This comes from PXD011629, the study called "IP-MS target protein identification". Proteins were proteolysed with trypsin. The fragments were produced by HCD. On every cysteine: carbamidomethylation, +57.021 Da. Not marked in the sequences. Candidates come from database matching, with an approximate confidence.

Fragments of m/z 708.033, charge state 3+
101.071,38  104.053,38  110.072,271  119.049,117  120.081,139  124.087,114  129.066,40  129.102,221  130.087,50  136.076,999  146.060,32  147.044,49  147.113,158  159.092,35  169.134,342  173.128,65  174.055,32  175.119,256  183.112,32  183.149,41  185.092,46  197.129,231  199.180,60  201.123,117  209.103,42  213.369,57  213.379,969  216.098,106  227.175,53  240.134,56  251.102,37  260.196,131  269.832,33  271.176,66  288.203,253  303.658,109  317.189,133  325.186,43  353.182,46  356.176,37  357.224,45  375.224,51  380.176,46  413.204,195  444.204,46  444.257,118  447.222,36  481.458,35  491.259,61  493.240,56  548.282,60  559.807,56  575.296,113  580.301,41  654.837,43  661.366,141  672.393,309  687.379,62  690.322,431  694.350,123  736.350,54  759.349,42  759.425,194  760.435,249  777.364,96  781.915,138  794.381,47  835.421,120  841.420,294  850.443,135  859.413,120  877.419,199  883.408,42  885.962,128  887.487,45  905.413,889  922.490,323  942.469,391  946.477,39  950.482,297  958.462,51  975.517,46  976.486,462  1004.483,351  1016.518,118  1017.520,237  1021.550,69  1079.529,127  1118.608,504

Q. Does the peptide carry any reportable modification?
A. No, none.

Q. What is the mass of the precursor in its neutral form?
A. M = (m/z − 1.00728) × 3 = 2121.077 Da.

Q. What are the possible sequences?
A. RSLSMDSQVPVYSPSIDLK
Probability correct: 99%

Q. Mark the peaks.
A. [(101.07, "Imm-Q"), (104.05, "Imm-M"), (129.10, "y1-H2O"), (130.09, "y1-NH3"), (136.08, "Imm-Y"), (147.11, "y1"), (260.20, "y2"), (325.19, "internal-QVP"), (357.22, "b3"), (375.22, "y3"), (380.18, "b7-H2O²⁺"), (413.20, "internal-PSID"), (444.20, "b8-H2O²⁺"), (444.26, "b4"), (447.22, "internal-PVYS"), (559.81, "y10²⁺"), (575.30, "b5"), (672.39, "y6"), (690.32, "b6"), (759.35, "b7-H2O"), (759.43, "y7"), (877.42, "a8"), (905.41, "b8"), (922.49, "y8"), (976.49, "a9"), (1004.48, "b9"), (1021.55, "y9"), (1118.61, "y10")]

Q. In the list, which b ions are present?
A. b3, b4, b5, b6, b8 and b9.

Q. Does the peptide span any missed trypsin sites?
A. The count is 1, after R1.